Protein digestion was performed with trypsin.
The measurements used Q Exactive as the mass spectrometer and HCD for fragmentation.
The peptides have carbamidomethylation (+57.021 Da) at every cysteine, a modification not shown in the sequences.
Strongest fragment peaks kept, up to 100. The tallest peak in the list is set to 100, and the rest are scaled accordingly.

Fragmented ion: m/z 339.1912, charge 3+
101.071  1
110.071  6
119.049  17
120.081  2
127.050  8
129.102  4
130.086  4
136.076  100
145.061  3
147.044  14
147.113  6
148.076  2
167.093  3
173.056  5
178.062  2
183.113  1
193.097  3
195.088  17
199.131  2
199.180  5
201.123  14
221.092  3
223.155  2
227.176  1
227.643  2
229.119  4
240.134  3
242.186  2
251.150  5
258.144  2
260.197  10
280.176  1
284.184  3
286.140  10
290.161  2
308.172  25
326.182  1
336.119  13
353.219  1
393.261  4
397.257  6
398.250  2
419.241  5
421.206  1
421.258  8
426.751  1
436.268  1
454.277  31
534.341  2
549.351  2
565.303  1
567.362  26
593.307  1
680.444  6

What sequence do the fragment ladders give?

The precursor's neutral mass is 1014.552 Da, given m/z 339.1912 and charge 3+.

Take water plus a proton (19.018) as the start and read the y series from the C-terminus:
y1 147.113: +128.095 = K
y2 260.197: +113.084 = L/I
y3 397.257: +137.060 = H
y4 454.277: +57.020 = G
y5 567.362: +113.085 = L/I
y6 680.444: +113.082 = L/I
Last y ion to MH+: 335.12 = a stretch of undetermined residues

b series (read from the N-terminus; start 1.007, a proton):
b2 221.092: +220.085 = a mass that would fit G + Y
b3 336.119: +115.027 = D

So far the sequence reads [220.085 Da]DLLGHLK, with masses in place of the unread parts. L = Leu or Ile.

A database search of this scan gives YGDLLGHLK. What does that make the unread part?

- YG: calculated 220.085, observed 220.085
Total: 1014.550 Da calculated, 1014.552 Da from the precursor.

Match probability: 99%
Fragment ions: Imm-H = 110.071 | y1-H2O = 129.102 | y1-NH3 = 130.086 | Imm-Y = 136.076 | internal GD-CO = 145.061 | y1 = 147.113 | internal GH-CO = 167.093 | internal GD = 173.056 | a2 = 193.097 | internal GH = 195.088 | y3++ = 199.131 | internal LL-CO = 199.180 | internal DL-CO = 201.123 | b2 = 221.092 | internal HL-CO = 223.155 | internal LL = 227.176 | y4++ = 227.643 | internal DL = 229.119 | y2-H2O = 242.186 | internal HL = 251.150 | y2 = 260.197 | y5++ = 284.184 | internal GDL = 286.140 | internal LGH = 308.172 | b3 = 336.119 | y3 = 397.257 | internal LLGH = 421.258 | y8++ = 426.751 | y4-H2O = 436.268 | y4 = 454.277 | y5 = 567.362 | y6 = 680.444